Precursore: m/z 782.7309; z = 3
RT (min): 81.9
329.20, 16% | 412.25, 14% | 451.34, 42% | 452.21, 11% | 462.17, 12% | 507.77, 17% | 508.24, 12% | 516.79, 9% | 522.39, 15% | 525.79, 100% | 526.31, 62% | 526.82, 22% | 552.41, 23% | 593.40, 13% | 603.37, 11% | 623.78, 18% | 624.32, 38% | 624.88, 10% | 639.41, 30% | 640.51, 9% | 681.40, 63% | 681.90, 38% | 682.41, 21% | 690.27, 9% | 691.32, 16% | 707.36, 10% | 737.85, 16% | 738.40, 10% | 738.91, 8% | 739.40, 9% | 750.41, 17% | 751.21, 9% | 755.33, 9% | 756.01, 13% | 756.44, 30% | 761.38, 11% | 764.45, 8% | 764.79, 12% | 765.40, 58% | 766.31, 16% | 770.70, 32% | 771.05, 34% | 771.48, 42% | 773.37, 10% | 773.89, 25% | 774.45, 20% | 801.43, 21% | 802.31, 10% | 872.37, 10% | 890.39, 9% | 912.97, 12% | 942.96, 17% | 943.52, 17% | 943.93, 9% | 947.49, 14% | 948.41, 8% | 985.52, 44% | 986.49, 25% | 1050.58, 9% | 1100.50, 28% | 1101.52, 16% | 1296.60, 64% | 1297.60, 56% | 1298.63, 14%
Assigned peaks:
451.34,y1
552.41,y2
639.41,y3
1050.58,y7
525.79,y7(2+)
624.32,y9(2+)
681.40,y10(2+)
737.85,y11(2+)
942.96,y15(2+)
462.17,b5
801.43,b8
872.37,b9
985.52,b10
1100.50,b11
1296.60,b13
761.38,b15(2+)
773.37,y12(2+) or a8
452.21,y1 13C
640.51,y3 13C
802.31,b8 13C
986.49,b10 13C
1101.52,b11 13C
1297.60,b13 13C
Interpretation: M(+15.99)GGEAPELALDPVPQDASTK(+304.21) [0.90]
Monoisotopic mass: 2345.1745 Da
Error: -1.6 ppm
Matched intensity: 47%
Backbone bonds with an ion: 10 of 19
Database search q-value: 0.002
Organism: Homo sapiens

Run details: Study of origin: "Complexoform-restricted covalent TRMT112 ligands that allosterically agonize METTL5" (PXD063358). The biological material was derived from Homo sapiens. Protein digestion was performed with trypsin. Spectra were acquired by CID fragmentation. Fragment m/z values are accurate only to about 0.5.